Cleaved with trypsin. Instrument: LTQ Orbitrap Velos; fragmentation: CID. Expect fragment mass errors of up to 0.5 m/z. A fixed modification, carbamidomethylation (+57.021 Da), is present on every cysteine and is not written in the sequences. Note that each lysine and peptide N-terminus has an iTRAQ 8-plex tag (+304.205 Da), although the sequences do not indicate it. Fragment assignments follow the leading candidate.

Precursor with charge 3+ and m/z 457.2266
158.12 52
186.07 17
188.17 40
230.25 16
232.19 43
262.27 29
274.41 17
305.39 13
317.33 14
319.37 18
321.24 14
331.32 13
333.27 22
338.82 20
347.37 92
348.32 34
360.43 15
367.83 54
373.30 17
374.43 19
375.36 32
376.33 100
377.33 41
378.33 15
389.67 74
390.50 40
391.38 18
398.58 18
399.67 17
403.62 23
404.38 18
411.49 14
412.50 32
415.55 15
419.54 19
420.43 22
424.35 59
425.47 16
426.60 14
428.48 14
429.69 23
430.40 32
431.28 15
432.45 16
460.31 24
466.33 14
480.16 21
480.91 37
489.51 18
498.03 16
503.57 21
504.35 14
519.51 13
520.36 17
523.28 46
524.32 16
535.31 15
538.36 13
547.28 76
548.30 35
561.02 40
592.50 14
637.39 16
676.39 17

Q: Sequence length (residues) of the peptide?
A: It has 10 residues.

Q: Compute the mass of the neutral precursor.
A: 1368.658 Da = 3 × (m/z − 1.00728).

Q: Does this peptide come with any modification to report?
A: Yes, record oxidation on M2.

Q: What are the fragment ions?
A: 232.19 y2 +GR; 460.31 y4 +LD; 547.28 y5 +S; 274.41 y5^2; 338.82 y6^2 +E; 424.35 y8^2 +NG; 498.03 y9^2 +M[Oxidation]; 376.33 b1 +A; 523.28 b2 +M[Oxidation]; 637.39 b3 +N; 412.50 b5^2 +GE; 561.02 b8-H2O^2; 676.39 y6 or b4-H2O; 524.32 b2+i; 548.30 y5+i

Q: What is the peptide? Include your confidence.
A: AM[Oxidation]NGESLDGR
How sure: 99%

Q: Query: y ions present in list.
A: y2, y4, y5, y6, y8 and y9.

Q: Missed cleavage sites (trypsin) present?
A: Count: 0.